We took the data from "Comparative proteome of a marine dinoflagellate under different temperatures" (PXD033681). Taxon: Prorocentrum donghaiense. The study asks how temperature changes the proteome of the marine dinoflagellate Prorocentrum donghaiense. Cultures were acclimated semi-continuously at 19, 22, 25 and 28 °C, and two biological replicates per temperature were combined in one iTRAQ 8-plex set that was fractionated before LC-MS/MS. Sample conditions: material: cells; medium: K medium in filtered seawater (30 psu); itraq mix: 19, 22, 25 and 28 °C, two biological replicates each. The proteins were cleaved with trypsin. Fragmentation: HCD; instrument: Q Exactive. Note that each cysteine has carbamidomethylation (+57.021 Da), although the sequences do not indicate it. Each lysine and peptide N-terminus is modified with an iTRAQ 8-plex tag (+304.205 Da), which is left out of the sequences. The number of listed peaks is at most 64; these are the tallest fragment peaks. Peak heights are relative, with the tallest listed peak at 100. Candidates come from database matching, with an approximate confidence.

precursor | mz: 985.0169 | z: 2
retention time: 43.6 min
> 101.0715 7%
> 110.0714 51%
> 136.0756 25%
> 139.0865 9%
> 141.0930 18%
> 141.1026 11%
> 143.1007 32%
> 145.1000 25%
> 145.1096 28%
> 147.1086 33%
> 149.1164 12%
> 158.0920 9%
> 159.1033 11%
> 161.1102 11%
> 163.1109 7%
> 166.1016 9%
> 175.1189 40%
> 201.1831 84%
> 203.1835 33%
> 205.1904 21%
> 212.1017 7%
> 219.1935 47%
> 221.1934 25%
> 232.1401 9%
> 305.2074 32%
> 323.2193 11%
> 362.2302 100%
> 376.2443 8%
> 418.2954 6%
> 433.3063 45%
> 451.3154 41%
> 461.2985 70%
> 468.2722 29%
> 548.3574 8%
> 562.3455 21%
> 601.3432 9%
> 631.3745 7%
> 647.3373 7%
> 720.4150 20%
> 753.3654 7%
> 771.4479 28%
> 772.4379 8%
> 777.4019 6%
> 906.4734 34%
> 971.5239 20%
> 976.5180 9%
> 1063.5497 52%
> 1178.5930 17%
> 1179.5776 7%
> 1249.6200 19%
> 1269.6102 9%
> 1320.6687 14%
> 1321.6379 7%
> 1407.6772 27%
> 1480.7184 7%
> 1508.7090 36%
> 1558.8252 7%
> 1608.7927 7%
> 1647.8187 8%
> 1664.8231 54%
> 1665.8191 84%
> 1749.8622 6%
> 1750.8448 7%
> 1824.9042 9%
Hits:
* GVTSAADYEAVNAALGR, near certain
Elemental formula: C77[13C]7H137N24[15N]O29 | Theoretical neutral mass: 1968.0219 Da | Intensity explained: 41% | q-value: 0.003 | Protein match: Peridinin-chlorophyll a-binding protein (PCP, A0A2U8YM09) | Residues: 293-309 | Precursor neutral mass: 1968.019 Da | Specificity: one end was not made by the enzyme | Order not fixed by the main ion series: Y8-E9, N12-L15
Peaks accounted for:
175.12: y1 +R
232.14: y2 +G
601.34: y6
771.45: y8 +AV
1063.55: y10 +YE
1178.59: y11 +D
1249.62: y12 +A
1320.67: y13 +A
1407.68: y14 +S
1508.71: y15 +T
362.23: b1 +G
461.30: b2 +V
562.35: b3 +T
720.42: b5 +SA
906.47: b7 +AD
1269.61: b10 +YEA
158.09: y1-17
631.37: b4-18
433.31: a2
976.52: precursor-17^2
136.08: Imm-Y